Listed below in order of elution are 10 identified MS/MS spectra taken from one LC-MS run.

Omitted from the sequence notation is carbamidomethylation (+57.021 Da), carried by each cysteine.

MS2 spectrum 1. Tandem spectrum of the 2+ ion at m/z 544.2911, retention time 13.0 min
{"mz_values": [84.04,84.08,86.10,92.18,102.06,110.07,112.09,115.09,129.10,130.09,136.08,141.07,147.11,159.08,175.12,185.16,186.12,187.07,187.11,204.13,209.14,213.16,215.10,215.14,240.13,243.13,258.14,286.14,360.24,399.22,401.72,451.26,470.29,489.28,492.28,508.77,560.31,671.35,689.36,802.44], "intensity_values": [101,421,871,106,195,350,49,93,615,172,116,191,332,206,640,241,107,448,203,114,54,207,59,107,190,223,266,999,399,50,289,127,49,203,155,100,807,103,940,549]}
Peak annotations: 84.04 [E-H2O immonium], 84.08 [K-NH3 immonium], 86.10 [L/I immonium], 102.06 [E immonium], 112.09 [R-NH3 immonium], 159.08 [a2], 175.12 [y1], 185.16 [VL-CO internal], 186.12 [GK internal], 187.07 [b2], 187.11 [DV-CO internal], 213.16 [VL internal], 215.10 [DV internal], 215.14 [LE-CO internal], 243.13 [LE internal], 258.14 [a3], 286.14 [b3], 360.24 [y3], 399.22 [b4], 401.72 [y7^2], 451.26 [y8^2], 489.28 [y4], 508.77 [y9^2], 560.31 [y5], 671.35 [y6-H2O], 689.36 [y6], 802.44 [y7]
Proposed sequence: ADVLEAEGKR - 99%
Modifications: none; Matched intensity: 78%; Backbone bonds with an ion: 8 of 9

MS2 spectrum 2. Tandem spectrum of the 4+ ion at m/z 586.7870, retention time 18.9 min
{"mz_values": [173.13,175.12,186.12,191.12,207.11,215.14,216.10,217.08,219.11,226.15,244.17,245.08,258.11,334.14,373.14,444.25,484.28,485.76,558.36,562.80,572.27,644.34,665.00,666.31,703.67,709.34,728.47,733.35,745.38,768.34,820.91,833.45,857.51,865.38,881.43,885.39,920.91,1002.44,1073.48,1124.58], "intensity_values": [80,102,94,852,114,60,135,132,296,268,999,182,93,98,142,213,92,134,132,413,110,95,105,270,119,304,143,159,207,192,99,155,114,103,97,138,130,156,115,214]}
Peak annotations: 191.12 [a2], 217.08 [DE-CO internal], 219.11 [b2], 226.15 [y2-H2O], 244.17 [y2], 245.08 [DE internal], 258.11 [EQ internal], 334.14 [b3], 373.14 [DEQ internal], 485.76 [y9^2], 562.80 [y11^2], 709.34 [y19^3], 820.91 [y15^2], 833.45 [y8], 1124.58 [y11]
Proposed sequence: FADEQLNHQHPGHSFGANLPK - 90%
Modifications: none; Matched intensity: 57%; Backbone bonds with an ion: 7 of 20

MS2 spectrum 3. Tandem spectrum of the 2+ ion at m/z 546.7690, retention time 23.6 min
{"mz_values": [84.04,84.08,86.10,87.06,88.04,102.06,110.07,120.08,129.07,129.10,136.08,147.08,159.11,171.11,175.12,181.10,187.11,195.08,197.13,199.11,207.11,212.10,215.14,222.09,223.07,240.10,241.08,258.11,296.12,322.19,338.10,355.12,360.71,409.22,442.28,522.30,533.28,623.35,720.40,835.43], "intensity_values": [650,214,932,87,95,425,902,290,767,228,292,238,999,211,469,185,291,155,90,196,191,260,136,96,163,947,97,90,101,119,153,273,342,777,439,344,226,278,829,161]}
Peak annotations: 84.04 [E-H2O immonium], 86.10 [L/I immonium], 88.04 [D immonium], 102.06 [a1], 120.08 [F immonium], 171.11 [PT-CO internal], 175.12 [y1], 181.10 [PT-H2O internal], 197.13 [TI-H2O internal], 199.11 [PT internal], 215.14 [TI internal], 240.10 [b2-H2O], 241.08 [b2-NH3], 258.11 [b2], 322.19 [y2], 355.12 [b3-H2O], 360.71 [y6^2], 409.22 [y3], 522.30 [y4], 623.35 [y5], 720.40 [y6], 835.43 [y7]
Proposed sequence: EQDPTISFR - 99%
Modifications: none; Matched intensity: 58%; Backbone bonds with an ion: 7 of 8

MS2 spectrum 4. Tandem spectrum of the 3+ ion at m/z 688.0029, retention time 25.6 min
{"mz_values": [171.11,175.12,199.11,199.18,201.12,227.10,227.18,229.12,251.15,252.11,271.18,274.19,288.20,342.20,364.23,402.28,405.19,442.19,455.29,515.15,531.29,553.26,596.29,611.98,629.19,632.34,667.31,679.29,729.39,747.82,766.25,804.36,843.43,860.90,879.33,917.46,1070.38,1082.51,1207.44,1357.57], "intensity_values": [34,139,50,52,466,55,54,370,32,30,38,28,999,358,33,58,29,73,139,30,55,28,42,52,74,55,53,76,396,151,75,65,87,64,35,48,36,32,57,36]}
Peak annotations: 171.11 [PT-CO internal], 175.12 [y1], 199.11 [PT internal], 199.18 [II-CO internal], 201.12 [a2], 227.18 [II internal], 229.12 [b2], 251.15 [LH internal], 252.11 [HN internal], 271.18 [y2-NH3], 288.20 [y2], 342.20 [b3], 364.23 [LLH internal], 442.19 [PTGAD internal], 455.29 [b4], 515.15 [HGCC internal], 531.29 [y5], 632.34 [y6], 667.31 [b11^2], 679.29 [y12^2], 729.39 [y7], 747.82 [y13^2], 804.36 [y14^2], 843.43 [y8], 860.90 [y15^2], 1082.51 [b9], 1357.57 [y12]
Proposed sequence: DIILLHGCCHNPTGADIR - 99%
Modifications: only the fixed ones; Matched intensity: 87%; Backbone bonds with an ion: 12 of 17

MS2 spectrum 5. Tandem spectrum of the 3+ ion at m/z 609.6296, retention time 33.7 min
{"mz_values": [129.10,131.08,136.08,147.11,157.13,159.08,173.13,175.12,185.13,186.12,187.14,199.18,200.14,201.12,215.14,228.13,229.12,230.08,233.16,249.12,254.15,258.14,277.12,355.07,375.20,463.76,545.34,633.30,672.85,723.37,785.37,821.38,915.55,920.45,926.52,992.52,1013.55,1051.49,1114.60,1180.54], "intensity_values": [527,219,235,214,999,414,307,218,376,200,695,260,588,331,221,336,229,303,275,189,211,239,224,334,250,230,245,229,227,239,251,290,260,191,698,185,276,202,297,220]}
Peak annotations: 129.10 [y1-H2O], 131.08 [a2], 147.11 [y1], 159.08 [b2], 258.14 [b3], 785.37 [y12^2], 821.38 [y6], 920.45 [y7], 1051.49 [y8], 1180.54 [y9]
Proposed sequence: TGVEFIEMVKEECQK - 99%
Modifications: only the fixed ones; Matched intensity: 22%; Backbone bonds with an ion: 7 of 14

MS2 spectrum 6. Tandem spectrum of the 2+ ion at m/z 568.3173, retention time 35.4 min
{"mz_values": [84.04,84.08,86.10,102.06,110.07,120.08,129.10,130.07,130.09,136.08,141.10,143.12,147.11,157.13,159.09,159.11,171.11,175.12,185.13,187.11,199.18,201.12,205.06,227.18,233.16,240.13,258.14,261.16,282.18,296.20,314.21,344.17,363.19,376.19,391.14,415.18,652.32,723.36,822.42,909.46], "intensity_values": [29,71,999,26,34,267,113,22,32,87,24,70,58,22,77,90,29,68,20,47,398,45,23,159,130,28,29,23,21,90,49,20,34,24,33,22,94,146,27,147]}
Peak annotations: 86.10 [L/I immonium], 136.08 [Y immonium], 143.12 [VA-CO internal], 159.09 [W immonium], 159.11 [SV-CO internal], 171.11 [VA internal], 175.12 [y1], 187.11 [SV internal], 199.18 [a2], 201.12 [LS internal], 227.18 [b2], 240.13 [SVA-H2O internal], 258.14 [SVA internal], 296.20 [b3-H2O], 314.21 [b3], 344.17 [y2-NH3], 652.32 [y5], 723.36 [y6], 822.42 [y7], 909.46 [y8]
Proposed sequence: ILSVAGAYWR - 99%
Modifications: none; Matched intensity: 72%; Backbone bonds with an ion: 5 of 9

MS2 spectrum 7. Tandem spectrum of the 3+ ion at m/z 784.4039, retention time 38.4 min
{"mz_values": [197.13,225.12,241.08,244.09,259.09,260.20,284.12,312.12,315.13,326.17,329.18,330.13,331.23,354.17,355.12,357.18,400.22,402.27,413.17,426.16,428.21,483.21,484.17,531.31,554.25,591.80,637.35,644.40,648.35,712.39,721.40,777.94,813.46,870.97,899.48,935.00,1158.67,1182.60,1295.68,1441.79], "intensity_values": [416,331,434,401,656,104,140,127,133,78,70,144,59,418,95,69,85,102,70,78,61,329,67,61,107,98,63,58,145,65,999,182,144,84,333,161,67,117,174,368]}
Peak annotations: 197.13 [a2], 225.12 [b2], 241.08 [EE-H2O internal], 244.09 [AGD internal], 259.09 [EE internal], 260.20 [y2], 284.12 [PAD internal], 312.12 [EEA-H2O internal], 315.13 [AGDA internal], 326.17 [a3], 330.13 [EEA internal], 331.23 [y3], 354.17 [b3], 357.18 [GDAL internal], 402.27 [y4], 413.17 [PADE internal], 483.21 [b4], 531.31 [y5], 554.25 [b5], 637.35 [y11^2], 644.40 [y6], 712.39 [y13-H2O^2], 721.40 [y13^2], 777.94 [y14^2], 813.46 [y15^2], 870.97 [y16^2], 899.48 [y17^2], 935.00 [y18^2], 1158.67 [y10], 1441.79 [y13]
Proposed sequence: [Gln->pyro-Glu]-QIEEAGDALPADEKEKIEAAIK - 99%
Modifications: cyclisation to pyroglutamate on the N-terminus; Matched intensity: 87%; Backbone bonds with an ion: 15 of 21

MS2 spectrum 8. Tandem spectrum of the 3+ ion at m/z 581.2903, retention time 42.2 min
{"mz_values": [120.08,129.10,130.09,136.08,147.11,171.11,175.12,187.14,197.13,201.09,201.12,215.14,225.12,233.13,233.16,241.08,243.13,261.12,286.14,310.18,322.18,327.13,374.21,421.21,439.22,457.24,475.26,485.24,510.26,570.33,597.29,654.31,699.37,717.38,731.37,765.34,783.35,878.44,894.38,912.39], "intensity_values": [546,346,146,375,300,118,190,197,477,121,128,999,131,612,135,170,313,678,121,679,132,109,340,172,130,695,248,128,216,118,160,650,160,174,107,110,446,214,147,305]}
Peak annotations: 129.10 [y1-H2O], 130.09 [y1-NH3], 136.08 [Y immonium], 147.11 [y1], 201.09 [AE internal], 215.14 [a2], 225.12 [b2-H2O], 233.13 [PY-CO internal], 243.13 [b2], 261.12 [PY internal], 310.18 [y2], 322.18 [b3-H2O], 374.21 [LPY internal], 421.21 [y3-H2O], 439.22 [y3], 475.26 [PYLT internal], 485.24 [b4-H2O], 510.26 [y4], 597.29 [y5], 654.31 [y6], 699.37 [b6-H2O], 717.38 [b6], 765.34 [y7-H2O], 783.35 [y7], 894.38 [y8-H2O], 912.39 [y8]
Proposed sequence: ELPYLTLEEGSAEYK - 99%
Modifications: none; Matched intensity: 71%; Backbone bonds with an ion: 10 of 14

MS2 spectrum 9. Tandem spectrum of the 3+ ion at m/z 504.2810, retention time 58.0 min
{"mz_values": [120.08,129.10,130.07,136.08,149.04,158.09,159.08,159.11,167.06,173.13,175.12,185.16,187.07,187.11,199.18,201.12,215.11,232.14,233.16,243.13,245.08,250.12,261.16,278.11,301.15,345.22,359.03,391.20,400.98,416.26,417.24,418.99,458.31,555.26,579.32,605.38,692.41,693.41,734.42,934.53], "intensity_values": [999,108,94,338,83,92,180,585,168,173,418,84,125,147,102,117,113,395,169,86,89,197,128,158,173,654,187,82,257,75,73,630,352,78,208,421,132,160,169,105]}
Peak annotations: 120.08 [F immonium], 136.08 [Y immonium], 158.09 [y1-NH3], 159.11 [a2], 173.13 [LS-CO internal], 175.12 [y1], 187.11 [b2], 201.12 [LS internal], 215.11 [y2-NH3], 232.14 [y2], 233.16 [FL-CO internal], 243.13 [LE internal], 250.12 [NY-CO internal], 261.16 [FL internal], 278.11 [NY internal], 301.15 [b3], 345.22 [y3], 391.20 [NYL internal], 458.31 [y4], 605.38 [y5], 734.42 [y6], 934.53 [y8]
Proposed sequence: SVNYLSLEFLIGR - 99%
Modifications: none; Matched intensity: 68%; Backbone bonds with an ion: 9 of 12

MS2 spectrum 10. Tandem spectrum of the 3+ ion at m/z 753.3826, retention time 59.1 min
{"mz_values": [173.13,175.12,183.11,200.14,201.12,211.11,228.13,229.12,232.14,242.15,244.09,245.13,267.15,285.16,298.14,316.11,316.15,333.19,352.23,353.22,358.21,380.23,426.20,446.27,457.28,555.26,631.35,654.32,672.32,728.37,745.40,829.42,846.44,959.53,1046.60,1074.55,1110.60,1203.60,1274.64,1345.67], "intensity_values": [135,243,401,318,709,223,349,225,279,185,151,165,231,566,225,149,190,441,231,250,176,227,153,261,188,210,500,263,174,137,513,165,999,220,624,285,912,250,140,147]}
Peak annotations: 175.12 [y1], 201.12 [a2], 211.11 [b2-H2O], 229.12 [b2], 232.14 [y2], 242.15 [IQ internal], 244.09 [DGA internal], 298.14 [b3-H2O], 316.11 [AED internal], 316.15 [b3], 333.19 [y3], 446.27 [y4], 631.35 [y6], 654.32 [b7-H2O], 672.32 [b7], 728.37 [y7-NH3], 745.40 [y7], 846.44 [y8], 959.53 [y9], 1074.55 [y10], 1203.60 [y11], 1274.64 [y12], 1345.67 [y13]
Proposed sequence: EVSLDGAIQAAEDITNGQITGR - 99%
Modifications: none; Matched intensity: 57%; Backbone bonds with an ion: 15 of 21

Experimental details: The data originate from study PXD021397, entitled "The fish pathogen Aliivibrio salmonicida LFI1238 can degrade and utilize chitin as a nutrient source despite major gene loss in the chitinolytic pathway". The biological material was derived from Aliivibrio salmonicida LFI1238. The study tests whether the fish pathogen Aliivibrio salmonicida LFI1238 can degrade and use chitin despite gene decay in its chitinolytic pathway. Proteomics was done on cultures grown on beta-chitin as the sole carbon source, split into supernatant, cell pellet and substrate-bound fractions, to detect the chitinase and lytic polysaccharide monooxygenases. The sample: strain: LFI1238; medium: minimal medium with 1% beta-chitin as sole carbon source; time: mid-exponential phase. The enzyme used for digestion was trypsin. The measurements used Q Exactive as the mass spectrometer and HCD for fragmentation.